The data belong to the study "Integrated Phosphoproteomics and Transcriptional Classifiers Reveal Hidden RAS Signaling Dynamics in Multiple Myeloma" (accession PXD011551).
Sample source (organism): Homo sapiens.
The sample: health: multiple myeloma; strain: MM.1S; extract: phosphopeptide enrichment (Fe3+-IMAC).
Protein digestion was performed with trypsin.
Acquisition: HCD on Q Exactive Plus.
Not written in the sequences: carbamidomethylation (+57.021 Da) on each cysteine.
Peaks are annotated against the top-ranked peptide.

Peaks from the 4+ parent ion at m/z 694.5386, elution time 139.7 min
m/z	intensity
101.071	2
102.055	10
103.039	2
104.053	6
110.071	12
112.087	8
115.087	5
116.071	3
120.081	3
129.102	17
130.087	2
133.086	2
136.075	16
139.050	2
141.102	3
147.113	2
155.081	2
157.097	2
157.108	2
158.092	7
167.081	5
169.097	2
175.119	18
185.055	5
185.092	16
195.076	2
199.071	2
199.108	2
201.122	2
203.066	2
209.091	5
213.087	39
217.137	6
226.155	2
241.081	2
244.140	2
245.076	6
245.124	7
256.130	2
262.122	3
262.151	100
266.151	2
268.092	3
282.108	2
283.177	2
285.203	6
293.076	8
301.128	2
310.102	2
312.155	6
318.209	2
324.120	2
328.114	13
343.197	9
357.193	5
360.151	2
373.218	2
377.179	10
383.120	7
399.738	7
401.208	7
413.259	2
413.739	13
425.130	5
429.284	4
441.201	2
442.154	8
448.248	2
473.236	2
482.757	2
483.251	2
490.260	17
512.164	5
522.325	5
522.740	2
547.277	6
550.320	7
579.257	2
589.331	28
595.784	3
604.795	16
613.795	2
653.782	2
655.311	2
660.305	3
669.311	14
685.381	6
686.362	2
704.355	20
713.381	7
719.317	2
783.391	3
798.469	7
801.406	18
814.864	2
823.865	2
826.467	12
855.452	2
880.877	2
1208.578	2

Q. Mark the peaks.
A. 175.119 [y1], 262.151 [y2], 377.179 [y3], 490.260 [y4], 589.331 [y5], 704.355 [y6], 801.406 [y7], 401.208 [y7^2], 285.203 [b2], 413.259 [b3], 550.320 [b4], 713.381 [b5], 357.193 [b5^2], 826.467 [b6], 413.739 [b6^2], 157.108 [y1-H2O], 158.092 [y1-NH3], 244.140 [y2-H2O], 245.124 [y2-NH3], 360.151 [y3-NH3], 473.236 [y4-NH3], 783.391 [y7-H2O], 448.248 [b7-H3PO4^2], 653.782 [b10-H3PO4^2], 522.325 [a4], 798.469 [a6], 185.055 [DS-H2O internal], 185.092 [PD-CO internal], 203.066 [DS internal], 213.087 [PD internal], 245.076 [ED internal], 301.128 [HY internal], 312.155 [PDV internal], 328.114 [PDD internal], 442.154 [PDDN internal], 101.071 [imm(Q)], 102.055 [imm(E)], 110.071 [imm(H)], 112.087 [imm(R-NH3)], 136.075 [imm(Y)]

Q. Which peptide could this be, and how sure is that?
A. {"RKQHYLS(ph)S(ph)EDEPDDNPDVLDSR": "99%"}

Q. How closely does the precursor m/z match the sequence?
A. From the calculated m/z, 694.5378, an error of +1.1 ppm follows.

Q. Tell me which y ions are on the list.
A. y1, y2, y3, y4, y5, y6 and y7.

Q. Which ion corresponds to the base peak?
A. Peak at m/z 262.151, assigned y2: the last 2 residues (SR), charge 1+.